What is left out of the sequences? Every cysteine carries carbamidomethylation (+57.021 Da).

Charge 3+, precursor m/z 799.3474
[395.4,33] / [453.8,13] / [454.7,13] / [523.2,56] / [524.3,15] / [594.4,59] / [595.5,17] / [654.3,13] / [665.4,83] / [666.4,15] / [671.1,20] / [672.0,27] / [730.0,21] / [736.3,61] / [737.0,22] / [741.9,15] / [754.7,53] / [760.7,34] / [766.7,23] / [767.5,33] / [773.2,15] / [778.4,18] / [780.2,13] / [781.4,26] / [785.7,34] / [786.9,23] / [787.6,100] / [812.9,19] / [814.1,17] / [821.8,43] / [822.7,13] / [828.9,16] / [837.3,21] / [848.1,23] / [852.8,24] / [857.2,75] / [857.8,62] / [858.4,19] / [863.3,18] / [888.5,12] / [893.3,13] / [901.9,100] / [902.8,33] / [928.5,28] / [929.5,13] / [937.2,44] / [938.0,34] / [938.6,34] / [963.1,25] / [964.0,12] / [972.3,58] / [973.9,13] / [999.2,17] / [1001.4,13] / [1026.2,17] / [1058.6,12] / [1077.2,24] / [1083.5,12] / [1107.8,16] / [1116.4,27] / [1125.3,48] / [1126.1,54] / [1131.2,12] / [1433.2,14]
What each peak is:
- y3, 395.4
- y4, 523.2
- y5, 594.4
- y6, 665.4
- y7, 736.3
- y8, 837.3
- y9, 938.6
- y17++, 863.3
- y19++, 972.3
- b15++, 730.0
- b16++, 780.2
- b19++, 901.9
- b20++, 937.2
- b23++, 1125.3
- y19-H2O++, 963.1
- b7-H2O, 654.3
- b17-H2O++, 821.8
- b19-H3PO4++, 852.8
- b20-H3PO4++, 888.5
- b22-H3PO4++, 1026.2
- y18++ or b20-H2O++, 928.5
- b10 or b21++, 1001.4
- precursor-H3PO4+++, 766.7
- y4 13C, 524.3
- y5 13C, 595.5
- y6 13C, 666.4
Call: SGS[Phospho]AASMAEEEASAVTTAAAQFTK - uncertain, 50%; S[Phospho]GSAASMAEEEASAVTTAAAQFTK - outside chance, 30%; SGSAAS[Phospho]MAEEEASAVTTAAAQFTK - outside chance, 10%
Source protein: Chromodomain-helicase-DNA-binding protein 8 (Chd8, Q09XV5)
Position in protein: 2220-2243

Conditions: Sample organism: Mus musculus. Protease for the digest: trypsin. The spectra come from LTQ Orbitrap, and fragmentation was by CID. Fragment masses are of low resolution, good to about 0.5 m/z.